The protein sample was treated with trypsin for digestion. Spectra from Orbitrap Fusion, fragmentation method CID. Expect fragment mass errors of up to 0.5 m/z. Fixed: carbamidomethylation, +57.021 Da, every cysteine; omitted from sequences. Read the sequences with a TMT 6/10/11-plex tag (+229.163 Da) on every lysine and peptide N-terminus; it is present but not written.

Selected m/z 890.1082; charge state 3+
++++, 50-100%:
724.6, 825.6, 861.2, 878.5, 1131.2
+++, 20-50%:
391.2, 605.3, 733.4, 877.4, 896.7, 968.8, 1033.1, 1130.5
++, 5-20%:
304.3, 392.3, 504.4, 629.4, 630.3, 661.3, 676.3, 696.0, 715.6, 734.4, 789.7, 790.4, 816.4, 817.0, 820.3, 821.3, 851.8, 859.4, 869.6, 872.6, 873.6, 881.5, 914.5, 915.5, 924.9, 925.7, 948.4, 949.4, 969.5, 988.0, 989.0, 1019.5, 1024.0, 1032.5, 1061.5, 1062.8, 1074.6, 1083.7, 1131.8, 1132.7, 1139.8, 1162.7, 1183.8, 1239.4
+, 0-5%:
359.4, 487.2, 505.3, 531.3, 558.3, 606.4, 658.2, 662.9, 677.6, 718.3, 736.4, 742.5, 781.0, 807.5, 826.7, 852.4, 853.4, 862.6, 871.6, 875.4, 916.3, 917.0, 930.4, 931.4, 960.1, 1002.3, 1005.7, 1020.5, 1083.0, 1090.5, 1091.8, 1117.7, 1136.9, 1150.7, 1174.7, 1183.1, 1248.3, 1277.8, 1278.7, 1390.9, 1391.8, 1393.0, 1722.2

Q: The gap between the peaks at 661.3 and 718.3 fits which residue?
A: Observed 57.0, residue mass 57.0, matched to glycine (G).

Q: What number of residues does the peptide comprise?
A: 26 residues long.

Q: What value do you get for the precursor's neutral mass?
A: By the relation M = (m/z − 1.00728) × 3, M is 2667.303 Da.

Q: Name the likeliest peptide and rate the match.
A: GASSEGPVFTDLGMAAAGSGATISER (prob. 99%)

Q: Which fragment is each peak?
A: y2 304.3; y3 391.2; y3 iso1 392.3; y4-17 487.2; y4 or a4 504.4; y5 605.3; y5 iso1 606.4; b5 661.3; y6 676.3; b12^2+ or y15^2+ 696.0; b13-18^2+ 715.6; b6 718.3; b13^2+ 724.6; y7 733.4; y7 iso1 734.4; b14-18^2+ 781.0; b14^2+ 789.7; b15-18^2+ 816.4; y8 820.3; y8 iso1 821.3; b15^2+ 825.6; y9-18 859.4; b16^2+ 861.2; y9 877.4; b17^2+ 896.7; b8 914.5; b8 iso1 915.5; b18^2+ 924.9; y10-18 930.4; y10-17 931.4; y10 948.4; y10 iso1 949.4; b19^2+ 968.8; b20-18^2+ 988.0; y11 1019.5; y11 iso1 1020.5; b21^2+ 1032.5; b9 1061.5; b22^2+ 1083.0; y12 1090.5; b23-18^2+ 1130.5; b23^2+ 1139.8; y14 1278.7

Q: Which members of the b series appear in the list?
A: b5, b6, b8, b9, b13, b14, b15, b16, b17, b18, b19, b21, b22 and b23.

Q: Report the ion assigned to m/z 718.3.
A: You are looking at b6 at m/z 718.3, which corresponds to the first 6 residues (GASSEG), charge 1+.

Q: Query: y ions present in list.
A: y2, y3, y5, y6, y7, y8, y9, y10, y11, y12 and y14.